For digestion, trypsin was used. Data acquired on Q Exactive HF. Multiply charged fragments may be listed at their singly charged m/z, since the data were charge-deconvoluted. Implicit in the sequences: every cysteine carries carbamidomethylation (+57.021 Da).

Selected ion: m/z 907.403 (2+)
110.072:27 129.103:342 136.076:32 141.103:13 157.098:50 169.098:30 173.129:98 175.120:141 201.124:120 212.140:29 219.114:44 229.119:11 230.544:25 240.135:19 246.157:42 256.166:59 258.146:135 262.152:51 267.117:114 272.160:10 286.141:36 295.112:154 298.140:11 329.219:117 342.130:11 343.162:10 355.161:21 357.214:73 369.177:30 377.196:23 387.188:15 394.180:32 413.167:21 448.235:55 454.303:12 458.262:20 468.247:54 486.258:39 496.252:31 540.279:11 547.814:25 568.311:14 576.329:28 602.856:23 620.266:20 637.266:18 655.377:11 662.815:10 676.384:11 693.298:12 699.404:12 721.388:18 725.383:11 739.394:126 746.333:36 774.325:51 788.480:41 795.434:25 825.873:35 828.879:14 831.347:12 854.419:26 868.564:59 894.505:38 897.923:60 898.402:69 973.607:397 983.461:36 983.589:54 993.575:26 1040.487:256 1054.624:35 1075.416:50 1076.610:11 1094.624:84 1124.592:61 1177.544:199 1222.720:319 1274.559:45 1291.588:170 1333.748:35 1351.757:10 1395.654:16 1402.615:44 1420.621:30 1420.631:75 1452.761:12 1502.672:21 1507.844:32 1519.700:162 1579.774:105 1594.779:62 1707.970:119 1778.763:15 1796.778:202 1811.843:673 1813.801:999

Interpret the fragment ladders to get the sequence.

The precursor at m/z 907.403, charge 2+, has a neutral mass of 1812.791 Da.

Take water plus a proton (19.018) as the start and read the y series from the C-terminus:
y1 175.120: +156.102 = R
y2 246.157: +71.037 = A
y3 377.196: +131.039 = M
y4 448.235: +71.039 = A
y5 576.329: +128.094 = K
y6 739.394: +163.065 = Y
y7 854.419: +115.025 = D
y8 983.461: +129.042 = E
y9 1040.487: +57.026 = G
y10 1177.544: +137.057 = H
y11 1291.588: +114.044 = N
y12 1420.631: +129.043 = E
y13 1519.700: +99.069 = V
The last y ion falls 294.10 short of MH+, which corresponds to a mass that would fit F + M(+15.99), or M + Y

b ladder (N-terminus first), start = proton (1.007):
b2 295.112: +294.105 = a mass that would fit F + M(+15.99), or M + Y
b3 394.180: +99.068 = V
b5 637.266: +243.086 = a mass that would fit D + Q, or E + N, or G + W
b6 774.325: +137.059 = H
b7 831.347: +57.022 = G
b9 1075.416: +244.069 = a mass that would fit D + E, or M(+15.99) + P

These singly charged ions give only part of the sequence: <gap 294.105>VENHGEDYKAMAR.

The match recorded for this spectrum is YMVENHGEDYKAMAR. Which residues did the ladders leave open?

294.105 = YM (calculated 294.104)
Peptide mass: 1812.792 Da (calculated).

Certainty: 99%
Assignments:
110.07 H immonium
136.08 Y immonium
175.12 y1
246.16 y2
267.12 a2
295.11 b2
343.16 internal VEN
377.20 y3
394.18 b3
448.24 y4
576.33 y5
637.27 b5
739.39 y6
746.33 a6
774.33 b6
825.87 y14^2
831.35 b7
854.42 y7
898.40 precursor-H2O^2
983.46 y8
1040.49 y9
1075.42 b9
1177.54 y10
1274.56 y11-NH3
1291.59 y11
1402.62 y12-H2O
1420.63 y12
1502.67 y13-NH3
1519.70 y13
1813.80 precursor